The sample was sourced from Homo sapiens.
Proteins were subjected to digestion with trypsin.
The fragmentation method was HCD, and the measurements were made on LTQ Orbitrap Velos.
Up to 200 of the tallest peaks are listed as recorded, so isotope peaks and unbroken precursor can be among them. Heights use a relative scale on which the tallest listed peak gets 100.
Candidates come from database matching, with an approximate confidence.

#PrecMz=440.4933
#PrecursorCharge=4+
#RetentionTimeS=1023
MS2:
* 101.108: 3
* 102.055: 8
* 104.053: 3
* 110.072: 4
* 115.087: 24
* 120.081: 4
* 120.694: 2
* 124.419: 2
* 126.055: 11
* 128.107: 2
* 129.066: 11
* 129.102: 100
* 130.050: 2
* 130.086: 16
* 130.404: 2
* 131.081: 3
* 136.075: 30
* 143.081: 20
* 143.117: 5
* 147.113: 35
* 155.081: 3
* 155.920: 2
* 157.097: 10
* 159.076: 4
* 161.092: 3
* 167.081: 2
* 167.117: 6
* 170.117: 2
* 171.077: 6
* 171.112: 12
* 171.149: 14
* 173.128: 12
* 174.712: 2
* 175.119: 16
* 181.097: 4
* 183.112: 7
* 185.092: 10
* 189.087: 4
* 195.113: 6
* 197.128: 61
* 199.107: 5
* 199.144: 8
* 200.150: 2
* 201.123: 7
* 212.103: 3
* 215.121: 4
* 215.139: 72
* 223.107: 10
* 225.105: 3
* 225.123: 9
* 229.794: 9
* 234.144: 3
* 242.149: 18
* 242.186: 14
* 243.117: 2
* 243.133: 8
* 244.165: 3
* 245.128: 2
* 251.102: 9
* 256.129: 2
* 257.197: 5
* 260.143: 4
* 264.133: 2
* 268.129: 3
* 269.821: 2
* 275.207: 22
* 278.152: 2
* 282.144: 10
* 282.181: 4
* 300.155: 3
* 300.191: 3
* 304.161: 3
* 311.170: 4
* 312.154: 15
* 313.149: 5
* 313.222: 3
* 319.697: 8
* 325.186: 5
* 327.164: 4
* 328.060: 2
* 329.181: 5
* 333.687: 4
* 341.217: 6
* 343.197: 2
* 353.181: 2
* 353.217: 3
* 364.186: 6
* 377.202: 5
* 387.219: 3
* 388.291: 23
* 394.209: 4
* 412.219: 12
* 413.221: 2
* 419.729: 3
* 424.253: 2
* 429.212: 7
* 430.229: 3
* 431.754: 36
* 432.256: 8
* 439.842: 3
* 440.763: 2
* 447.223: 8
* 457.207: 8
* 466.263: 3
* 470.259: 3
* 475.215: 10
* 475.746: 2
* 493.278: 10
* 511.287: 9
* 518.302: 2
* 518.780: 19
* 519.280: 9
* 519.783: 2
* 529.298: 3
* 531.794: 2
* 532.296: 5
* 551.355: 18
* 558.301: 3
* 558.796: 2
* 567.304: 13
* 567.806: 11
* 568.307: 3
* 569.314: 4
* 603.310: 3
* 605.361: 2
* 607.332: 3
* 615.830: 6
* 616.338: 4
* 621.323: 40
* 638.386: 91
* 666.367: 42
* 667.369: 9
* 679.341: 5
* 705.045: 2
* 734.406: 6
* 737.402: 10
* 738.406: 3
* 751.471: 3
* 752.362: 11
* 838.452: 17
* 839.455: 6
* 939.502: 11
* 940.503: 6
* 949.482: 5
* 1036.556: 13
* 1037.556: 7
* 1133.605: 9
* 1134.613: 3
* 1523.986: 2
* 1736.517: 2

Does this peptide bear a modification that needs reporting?
No, there is none to report.

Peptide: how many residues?
17 residues in total.

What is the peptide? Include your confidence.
{"AAVVTSPPPTTAPHKER": "very high, 99%"}

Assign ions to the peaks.
175.119 is y1; 304.161 is y2; 569.314 is y4; 666.367 is y5; 333.687 is y5 2+; 737.402 is y6; 838.452 is y7; 419.729 is y7 2+; 939.502 is y8; 1036.556 is y9; 518.780 is y9 2+; 1133.605 is y10; 567.304 is y10 2+; 615.830 is y11 2+; 143.081 is b2; 242.149 is b3; 341.217 is b4; 529.298 is b6; 558.301 is y10-H2O 2+; 424.253 is b5-H2O; 511.287 is b6-H2O; 115.087 is a2; 313.222 is a4; 264.133 is int SPP-H2O; 282.144 is int SPP; 282.181 is int VVT-H2O; 300.155 is int PTT; 300.191 is int VVT; 101.108 is imm(K); 102.055 is imm(E); 110.072 is imm(H); 519.280 is y9 2+ isotope; 519.783 is y9 2+ 2nd isotope; 567.806 is y10 2+ isotope; 568.307 is y10 2+ 2nd isotope; 667.369 is y5 isotope; 738.406 is y6 isotope; 839.455 is y7 isotope; 940.503 is y8 isotope; 1037.556 is y9 isotope; 1134.613 is y10 isotope

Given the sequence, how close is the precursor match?
The m/z should be 440.4929 in theory, so the error is +0.9 ppm.